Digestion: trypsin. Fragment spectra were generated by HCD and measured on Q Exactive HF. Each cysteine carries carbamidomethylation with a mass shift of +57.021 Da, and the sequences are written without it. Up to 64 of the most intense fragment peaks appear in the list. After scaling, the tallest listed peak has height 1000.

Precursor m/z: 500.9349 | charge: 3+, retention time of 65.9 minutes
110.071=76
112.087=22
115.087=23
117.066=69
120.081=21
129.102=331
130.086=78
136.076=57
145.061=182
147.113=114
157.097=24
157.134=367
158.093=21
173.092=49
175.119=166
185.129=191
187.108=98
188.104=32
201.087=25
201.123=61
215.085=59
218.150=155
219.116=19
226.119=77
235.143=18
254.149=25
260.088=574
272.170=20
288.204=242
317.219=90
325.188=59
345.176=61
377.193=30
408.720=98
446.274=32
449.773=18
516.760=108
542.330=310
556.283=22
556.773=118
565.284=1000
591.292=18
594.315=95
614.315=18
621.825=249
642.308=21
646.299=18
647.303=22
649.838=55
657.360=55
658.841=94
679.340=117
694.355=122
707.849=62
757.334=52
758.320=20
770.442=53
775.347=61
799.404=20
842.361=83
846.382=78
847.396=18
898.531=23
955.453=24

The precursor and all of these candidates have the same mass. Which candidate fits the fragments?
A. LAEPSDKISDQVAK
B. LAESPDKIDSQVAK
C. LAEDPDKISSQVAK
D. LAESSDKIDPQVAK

Answer: D, LAESSDKIDPQVAK. Matching the b and y ions to the spectrum gives 7 for A, 7 for B, 7 for C and 12 for D.

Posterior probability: 99%
Labelled peaks: 147.113 = y1, 218.150 = y2, 317.219 = y3, 542.330 = y5, 657.360 = y6, 770.442 = y7, 898.531 = y8, 449.773 = y8^2+, 594.315 = y11^2+, 658.841 = y12^2+, 694.355 = y13^2+, 185.129 = b2, 129.102 = y1-H2O, 130.086 = y1-NH3, 201.123 = y2-NH3, 649.838 = y12-H2O^2+, 157.134 = a2, 325.188 = internal PQV